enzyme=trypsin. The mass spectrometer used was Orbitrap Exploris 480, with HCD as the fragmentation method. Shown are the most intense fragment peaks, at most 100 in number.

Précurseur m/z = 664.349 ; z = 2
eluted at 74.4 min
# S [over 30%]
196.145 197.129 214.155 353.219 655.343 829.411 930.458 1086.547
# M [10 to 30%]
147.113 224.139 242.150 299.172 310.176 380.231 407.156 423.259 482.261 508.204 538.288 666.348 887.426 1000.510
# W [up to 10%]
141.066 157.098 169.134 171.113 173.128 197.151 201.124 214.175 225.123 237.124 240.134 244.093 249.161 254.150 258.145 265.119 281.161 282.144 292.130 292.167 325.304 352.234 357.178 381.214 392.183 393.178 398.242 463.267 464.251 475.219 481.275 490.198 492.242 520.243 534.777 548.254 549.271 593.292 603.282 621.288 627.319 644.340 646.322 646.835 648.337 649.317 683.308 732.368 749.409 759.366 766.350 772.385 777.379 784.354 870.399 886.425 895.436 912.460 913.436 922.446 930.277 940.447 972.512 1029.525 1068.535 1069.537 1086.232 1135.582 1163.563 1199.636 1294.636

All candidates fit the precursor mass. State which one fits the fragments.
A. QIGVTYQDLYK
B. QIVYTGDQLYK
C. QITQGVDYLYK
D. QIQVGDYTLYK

QIGVTYQDLYK, choice A. Matched b and y ions: 13 for A, 8 for B, 6 for C and 6 for D.

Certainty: confident
Interpreted peaks: y1 +K at 147.113 | y2 +Y at 310.176 | y3 +L at 423.259 | y4 +D at 538.288 | y5 +Q at 666.348 | y6 +Y at 829.411 | y7 +T at 930.458 | y8 +V at 1029.525 | y9 +G at 1086.547 | y10 +I at 1199.636 | b2 +QI at 242.150 | b3 +G at 299.172 | b4 +V at 398.242 | y2-H2O at 292.167 | y5-H2O at 648.337 | y5-NH3 at 649.317 | y7-NH3 at 913.436 | y9-H2O at 1068.535 | y9-H2O^2 at 534.777 | b2-H2O at 224.139 | b2-NH3 at 225.123 | b3-H2O at 281.161 | b3-NH3 at 282.144 | b4-H2O at 380.231 | b4-NH3 at 381.214 | b5-H2O at 481.275 | b5-NH3 at 482.261 | b6-H2O at 644.340 | b8-H2O at 887.426 | b9-H2O at 1000.510 | b10-H2O at 1163.563 | a2 at 214.155 | p-H2O^2 at 655.343 | internal GV at 157.098 | internal IG at 171.113 | internal VT-CO at 173.128 | internal VT at 201.124 | internal TY-CO at 237.124 | internal GVT-H2O at 240.134 | internal QD at 244.093 | internal GVT at 258.145 | internal TY at 265.119 | internal YQ at 292.130 | internal QDL at 357.178 | internal DLY at 392.183 | internal TYQ at 393.178 | internal YQD at 407.156 | internal VTYQ at 492.242 | internal TYQD at 508.204 | internal YQDL at 520.243 | y9-H2O+i at 1069.537